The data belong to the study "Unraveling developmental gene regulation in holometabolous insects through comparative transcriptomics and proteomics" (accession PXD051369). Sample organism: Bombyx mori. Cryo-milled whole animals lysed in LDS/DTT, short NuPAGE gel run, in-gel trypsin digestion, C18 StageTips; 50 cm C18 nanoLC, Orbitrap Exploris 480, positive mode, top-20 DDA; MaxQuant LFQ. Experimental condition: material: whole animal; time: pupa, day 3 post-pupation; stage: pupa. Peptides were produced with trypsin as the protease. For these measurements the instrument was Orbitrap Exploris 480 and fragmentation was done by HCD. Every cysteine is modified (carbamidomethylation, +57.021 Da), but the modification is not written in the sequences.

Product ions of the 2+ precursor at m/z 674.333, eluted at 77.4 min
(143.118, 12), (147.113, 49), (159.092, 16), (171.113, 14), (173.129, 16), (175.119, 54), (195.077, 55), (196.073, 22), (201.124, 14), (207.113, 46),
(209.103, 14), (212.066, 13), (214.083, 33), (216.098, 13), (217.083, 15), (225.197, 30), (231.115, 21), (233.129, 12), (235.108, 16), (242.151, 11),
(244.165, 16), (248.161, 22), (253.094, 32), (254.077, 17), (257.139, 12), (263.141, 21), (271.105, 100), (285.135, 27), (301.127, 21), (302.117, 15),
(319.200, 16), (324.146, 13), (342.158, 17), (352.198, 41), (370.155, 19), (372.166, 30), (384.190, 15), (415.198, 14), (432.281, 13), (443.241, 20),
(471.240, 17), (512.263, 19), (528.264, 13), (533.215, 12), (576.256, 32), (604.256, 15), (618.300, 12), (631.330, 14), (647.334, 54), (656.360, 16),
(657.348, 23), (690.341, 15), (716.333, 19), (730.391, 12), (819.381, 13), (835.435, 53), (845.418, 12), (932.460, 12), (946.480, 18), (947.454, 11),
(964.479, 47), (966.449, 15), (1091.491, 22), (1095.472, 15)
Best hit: (ac)-NGGLEGMSQLATK
Probability correct: 80%
Observed mass: 1346.651 Da
Peak annotations: 147.11 (y1), 248.16 (y2), 319.20 (y3), 432.28 (y4), 835.44 (y8), 964.48 (y9), 214.08 (b2), 271.11 (b3), 384.19 (b4), 947.45 (y9-17), 196.07 (b2-18), 253.09 (b3-18), 254.08 (b3-17)